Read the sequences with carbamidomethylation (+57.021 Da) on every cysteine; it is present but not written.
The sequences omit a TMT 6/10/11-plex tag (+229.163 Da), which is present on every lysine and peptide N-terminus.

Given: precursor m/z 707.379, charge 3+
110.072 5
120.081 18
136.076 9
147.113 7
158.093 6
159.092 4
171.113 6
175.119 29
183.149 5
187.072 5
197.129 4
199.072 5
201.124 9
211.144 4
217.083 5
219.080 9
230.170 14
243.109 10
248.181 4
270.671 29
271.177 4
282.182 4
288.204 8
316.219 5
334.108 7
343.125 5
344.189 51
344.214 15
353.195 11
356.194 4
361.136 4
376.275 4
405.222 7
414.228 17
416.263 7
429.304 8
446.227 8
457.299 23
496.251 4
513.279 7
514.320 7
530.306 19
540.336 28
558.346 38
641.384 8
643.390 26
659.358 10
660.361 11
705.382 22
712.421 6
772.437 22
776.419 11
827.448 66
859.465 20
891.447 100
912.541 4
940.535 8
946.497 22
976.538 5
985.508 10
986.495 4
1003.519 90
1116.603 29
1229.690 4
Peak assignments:
158.093,y(1)-NH3
171.113,LG internal
175.119,y(1)
187.072,AD internal
199.072,SE-H2O internal
217.083,SE internal
219.080,M[Oxidation]A internal
230.170,cleaved tag
243.109,NQ internal
271.177,y(2)-NH3
288.204,y(2)
316.219,a(1)
334.108,M[Oxidation]AD internal
344.214,b(1)
356.194,INQ internal
361.136,GSSE internal
416.263,y(3)
429.304,a(2)
457.299,b(2)
513.279,y(4)-NH3
530.306,y(4)
540.336,b(3)-H2O
558.346,b(3)
641.384,b(4)-CH4SO
643.390,y(5)
705.382,b(4)
712.421,b(5)-CH4SO
772.437,y(6)
776.419,b(5)
827.448,b(6)-CH4SO
859.465,y(7)
891.447,b(6)
940.535,b(7)-CH4SO
946.497,y(8)
985.508,y(9)-H2O
986.495,y(9)-NH3
1003.519,y(9)
1116.603,y(10)
1229.690,y(11)
Candidate peptides: {"NLTM[Oxidation]ADILGSSEINQLR": "near certain, 99%"}
Modified residues: oxidation on M4 | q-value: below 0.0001 | Neutral mass: 2119.115 Da

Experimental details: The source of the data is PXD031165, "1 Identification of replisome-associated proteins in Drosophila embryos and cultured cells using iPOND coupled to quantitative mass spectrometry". The sample under study is from Drosophila melanogaster. Conditions of this sample: extract: iPOND streptavidin pull-down of EdU-labelled nascent chromatin; multiplexed conditions: EdU pulse and thymidine chase replicates. Proteins were cut into peptides with trypsin. The experiment used HCD for fragmentation.